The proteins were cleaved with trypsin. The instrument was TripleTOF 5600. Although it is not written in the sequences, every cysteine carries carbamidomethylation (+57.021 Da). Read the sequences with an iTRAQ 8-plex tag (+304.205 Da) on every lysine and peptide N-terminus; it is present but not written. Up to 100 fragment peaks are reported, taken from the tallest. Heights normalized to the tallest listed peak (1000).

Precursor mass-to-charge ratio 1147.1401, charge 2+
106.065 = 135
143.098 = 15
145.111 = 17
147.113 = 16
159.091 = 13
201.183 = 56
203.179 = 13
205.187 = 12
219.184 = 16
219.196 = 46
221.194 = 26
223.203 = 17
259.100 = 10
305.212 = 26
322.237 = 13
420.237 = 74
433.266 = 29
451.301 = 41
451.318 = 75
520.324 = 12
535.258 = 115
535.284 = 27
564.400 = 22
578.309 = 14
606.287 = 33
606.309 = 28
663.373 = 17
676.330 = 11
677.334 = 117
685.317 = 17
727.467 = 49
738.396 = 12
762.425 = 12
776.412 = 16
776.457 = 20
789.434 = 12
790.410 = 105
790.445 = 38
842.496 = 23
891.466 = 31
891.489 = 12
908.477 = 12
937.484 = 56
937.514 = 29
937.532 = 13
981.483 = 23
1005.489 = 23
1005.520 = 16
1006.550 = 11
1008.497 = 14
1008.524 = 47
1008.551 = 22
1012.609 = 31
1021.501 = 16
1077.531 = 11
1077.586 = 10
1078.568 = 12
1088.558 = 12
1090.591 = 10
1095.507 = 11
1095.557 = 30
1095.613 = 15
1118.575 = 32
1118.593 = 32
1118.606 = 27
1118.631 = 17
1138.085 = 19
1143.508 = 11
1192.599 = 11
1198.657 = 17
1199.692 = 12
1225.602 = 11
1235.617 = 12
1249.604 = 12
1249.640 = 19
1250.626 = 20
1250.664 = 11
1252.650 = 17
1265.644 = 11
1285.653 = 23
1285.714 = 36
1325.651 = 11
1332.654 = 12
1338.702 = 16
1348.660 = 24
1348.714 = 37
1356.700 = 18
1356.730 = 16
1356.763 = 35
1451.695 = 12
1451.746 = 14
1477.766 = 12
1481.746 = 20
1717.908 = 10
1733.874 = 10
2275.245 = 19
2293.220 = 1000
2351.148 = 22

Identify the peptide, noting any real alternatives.
DDAALFASWGIDYLK
Probability: 99%
Lower-ranked matches: none in contention

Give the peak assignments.
precursor (2293.22), b4 (677.33), b2 (535.26), b5 (790.41), y1 (451.32), b1 (420.24), b6 (937.48), y3 (727.47), b7 (1008.52), y8 (1285.71), y9 (1356.76), y6 (1012.61), b8 (1095.56), y14++ (937.51), b3 (606.31), tag ion (305.21), y4 (842.50), y2 (564.40), y7 (1198.66), b11 (1451.75), a3 (578.31), immonium W (159.09), a5 (762.43), b8-H2O (1077.53)

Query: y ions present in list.
y1, y2, y3, y4, y6, y7, y8, y9 and y14.

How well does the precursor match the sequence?
The calculated m/z comes out at 1147.1199, for an error of +17.6 ppm.

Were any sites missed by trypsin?
It has none.